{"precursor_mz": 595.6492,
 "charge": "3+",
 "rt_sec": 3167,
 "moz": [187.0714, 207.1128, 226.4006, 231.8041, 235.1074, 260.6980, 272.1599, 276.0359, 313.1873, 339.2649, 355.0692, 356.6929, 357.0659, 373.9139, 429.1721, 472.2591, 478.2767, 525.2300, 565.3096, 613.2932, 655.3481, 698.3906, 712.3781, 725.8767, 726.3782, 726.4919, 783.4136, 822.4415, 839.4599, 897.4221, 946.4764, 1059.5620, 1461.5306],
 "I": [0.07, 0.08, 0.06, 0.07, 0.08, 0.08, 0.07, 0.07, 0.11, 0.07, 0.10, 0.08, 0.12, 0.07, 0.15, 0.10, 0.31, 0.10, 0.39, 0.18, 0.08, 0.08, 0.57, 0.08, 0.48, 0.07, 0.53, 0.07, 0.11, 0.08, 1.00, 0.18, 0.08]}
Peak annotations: GE internal = 187.07, YA-CO internal = 207.11, YA internal = 235.11, b(3) = 313.19, y(6)++ = 356.69, QGEN internal = 429.17, y(4) = 478.28, y(5) = 565.31, b(6) = 613.29, y(6) = 712.38, b(7) = 726.38, y(7) = 783.41, b(8)-NH3 = 822.44, b(8) = 839.46, y(8) = 946.48, y(9) = 1059.56
Proposed peptide: AIQGENIIYAFSGFVR [secure]
Calculated mass: 1783.9257 Da
Precursor error: +0.0 ppm
Bond coverage: 8 of 15
Observed mass: 1783.926 Da

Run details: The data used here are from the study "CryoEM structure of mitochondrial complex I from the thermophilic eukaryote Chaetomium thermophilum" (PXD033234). The sample was sourced from Thermochaetoides thermophila. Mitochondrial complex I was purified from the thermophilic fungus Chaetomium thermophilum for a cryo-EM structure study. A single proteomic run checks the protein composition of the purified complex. Proteins were digested with trypsin. The measurements used Orbitrap Fusion Lumos as the mass spectrometer and HCD for fragmentation.